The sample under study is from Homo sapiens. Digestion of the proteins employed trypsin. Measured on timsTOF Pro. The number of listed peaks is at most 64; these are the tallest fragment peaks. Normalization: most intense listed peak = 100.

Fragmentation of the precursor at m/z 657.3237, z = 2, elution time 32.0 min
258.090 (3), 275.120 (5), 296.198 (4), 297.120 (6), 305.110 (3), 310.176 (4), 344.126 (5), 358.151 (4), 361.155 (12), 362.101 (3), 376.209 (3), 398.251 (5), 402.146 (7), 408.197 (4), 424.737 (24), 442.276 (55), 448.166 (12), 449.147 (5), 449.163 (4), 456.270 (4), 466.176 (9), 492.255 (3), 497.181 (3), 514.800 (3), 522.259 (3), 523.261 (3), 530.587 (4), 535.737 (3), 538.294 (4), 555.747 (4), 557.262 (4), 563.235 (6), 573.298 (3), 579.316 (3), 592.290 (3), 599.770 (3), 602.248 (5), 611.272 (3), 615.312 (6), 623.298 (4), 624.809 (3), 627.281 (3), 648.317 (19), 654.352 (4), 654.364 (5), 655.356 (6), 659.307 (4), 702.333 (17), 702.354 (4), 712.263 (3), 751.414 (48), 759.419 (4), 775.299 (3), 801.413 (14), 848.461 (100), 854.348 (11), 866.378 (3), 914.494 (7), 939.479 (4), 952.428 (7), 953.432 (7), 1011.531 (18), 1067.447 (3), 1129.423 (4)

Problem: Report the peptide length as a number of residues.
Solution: 11 residues in total.

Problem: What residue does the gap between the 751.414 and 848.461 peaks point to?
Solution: With a residue mass of 97.053, proline (P) matches the gap of 97.047.

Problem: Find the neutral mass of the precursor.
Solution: The m/z less the proton mass (1.00728), all multiplied by 2, is 1312.633 Da.

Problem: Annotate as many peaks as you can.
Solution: 442.276 y4 | 654.352 y6 | 751.414 y7 | 376.209 y7(2+) | 848.461 y8 | 424.737 y8(2+) | 1011.531 y9 | 466.176 b3 | 563.235 b4 | 448.166 b3-18 | 449.147 b3-17 | 854.348 b7-18 | 275.120 a2 | 648.317 precursor-18(2+)

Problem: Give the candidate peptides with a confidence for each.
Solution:
1. QC(+71.04)YPPPDPAVR, high

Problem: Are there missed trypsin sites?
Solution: Zero missed sites.